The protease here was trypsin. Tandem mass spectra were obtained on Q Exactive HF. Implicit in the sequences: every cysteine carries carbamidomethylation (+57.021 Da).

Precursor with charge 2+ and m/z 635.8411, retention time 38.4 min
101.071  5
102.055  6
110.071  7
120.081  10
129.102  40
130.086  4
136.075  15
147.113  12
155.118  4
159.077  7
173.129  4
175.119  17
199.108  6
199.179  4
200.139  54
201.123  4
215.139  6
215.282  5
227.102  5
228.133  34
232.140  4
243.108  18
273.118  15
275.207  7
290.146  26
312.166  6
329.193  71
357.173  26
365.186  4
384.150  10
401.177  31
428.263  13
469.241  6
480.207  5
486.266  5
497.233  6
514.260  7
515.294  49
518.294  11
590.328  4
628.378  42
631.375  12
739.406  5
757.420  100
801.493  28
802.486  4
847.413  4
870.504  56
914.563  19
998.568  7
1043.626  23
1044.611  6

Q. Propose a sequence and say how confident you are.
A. TGNQIEISVPGR 99%

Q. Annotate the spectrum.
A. 175.119 (y1), 232.140 (y2), 329.193 (y3), 428.263 (y4), 515.294 (y5), 628.378 (y6), 757.420 (y7), 870.504 (y8), 998.568 (y9), 159.077 (b2), 273.118 (b3), 401.177 (b4), 514.260 (b5), 312.166 (y3-NH3), 739.406 (y7-H2O), 384.150 (b4-NH3), 497.233 (b5-NH3), 486.266 (a5), 173.129 (internal IS-CO), 201.123 (internal IS), 243.108 (internal NQ), 101.071 (imm(Q)), 102.055 (imm(E))

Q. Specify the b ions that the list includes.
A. b2, b3, b4 and b5.

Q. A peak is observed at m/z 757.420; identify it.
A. The ion y7 accounts for m/z 757.420: the last 7 residues (EISVPGR), charge 1+.